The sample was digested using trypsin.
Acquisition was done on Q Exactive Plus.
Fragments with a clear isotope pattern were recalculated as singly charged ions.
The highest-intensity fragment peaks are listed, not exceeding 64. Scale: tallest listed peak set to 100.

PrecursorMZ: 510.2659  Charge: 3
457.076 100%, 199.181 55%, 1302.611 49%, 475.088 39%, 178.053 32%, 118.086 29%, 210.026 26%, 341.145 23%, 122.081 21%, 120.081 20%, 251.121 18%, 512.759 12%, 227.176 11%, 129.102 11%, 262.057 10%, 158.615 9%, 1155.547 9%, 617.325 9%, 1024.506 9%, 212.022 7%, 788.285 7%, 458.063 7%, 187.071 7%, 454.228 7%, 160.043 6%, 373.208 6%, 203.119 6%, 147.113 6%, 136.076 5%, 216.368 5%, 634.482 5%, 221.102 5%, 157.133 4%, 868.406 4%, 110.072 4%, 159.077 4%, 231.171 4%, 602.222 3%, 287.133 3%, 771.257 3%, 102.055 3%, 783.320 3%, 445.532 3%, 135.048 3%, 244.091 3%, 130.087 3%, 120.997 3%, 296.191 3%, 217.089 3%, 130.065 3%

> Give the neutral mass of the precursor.
Take the m/z, subtract 1.00728, multiply what remains by 3, and you get 1527.776 Da.

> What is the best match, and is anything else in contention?
LIFMGVEHTQPEK [almost certain, 99%]

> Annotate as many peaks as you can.
147.113 y1; 373.208 y3; 868.406 y7; 1024.506 y9; 512.759 y9 2+; 1155.547 y10; 1302.611 y11; 227.176 b2; 129.102 y1-H2O; 130.087 y1-NH3; 199.181 a2; 102.055 E immonium; 110.072 H immonium; 120.081 F immonium